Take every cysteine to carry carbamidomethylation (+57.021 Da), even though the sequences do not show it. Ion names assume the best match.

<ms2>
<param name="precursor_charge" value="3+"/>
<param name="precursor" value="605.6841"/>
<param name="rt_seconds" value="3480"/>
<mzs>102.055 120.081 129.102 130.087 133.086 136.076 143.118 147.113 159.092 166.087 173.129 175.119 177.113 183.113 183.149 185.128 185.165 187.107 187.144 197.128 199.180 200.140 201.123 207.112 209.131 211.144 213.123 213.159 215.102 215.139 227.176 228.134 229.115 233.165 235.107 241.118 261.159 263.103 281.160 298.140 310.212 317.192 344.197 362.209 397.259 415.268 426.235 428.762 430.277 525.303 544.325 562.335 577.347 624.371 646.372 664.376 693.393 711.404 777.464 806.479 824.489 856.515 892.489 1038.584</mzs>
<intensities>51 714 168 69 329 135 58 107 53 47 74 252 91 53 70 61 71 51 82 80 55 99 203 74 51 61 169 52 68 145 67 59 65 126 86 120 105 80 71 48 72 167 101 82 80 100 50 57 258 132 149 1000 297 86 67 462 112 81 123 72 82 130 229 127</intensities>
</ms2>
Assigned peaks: 120.081 = imm. F | 175.119 = y1 | 197.128 = b2 | 317.192 = y3 | 426.235 = int PTIN | 430.277 = y4 | 525.303 = b5 | 577.347 = y5 | 624.371 = b6 | 646.372 = y6-H2O | 664.376 = y6 | 693.393 = b7-H2O | 711.404 = b7 | 777.464 = y7 | 806.479 = b8-H2O | 824.489 = b8 | 892.489 = y8 | 1038.584 = b10
Proposed peptides:
- VPTINVSLVDLSFIAAR [0.99]
Mods: none
Molecular formula: C83H139N21O24
Intensity explained: 40%
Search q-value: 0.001
Order taken from the database: V1-P2, T3-N5

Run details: Dental calculus (5–10 mg) demineralized in 0.5 M EDTA, lysed in SDS/DTT buffer, FASP with urea washes, iodoacetamide alkylation, overnight trypsin digestion, C18 StageTip cleanup; label-free LC-MS/MS on a Q Exactive HF-X. Digested with trypsin.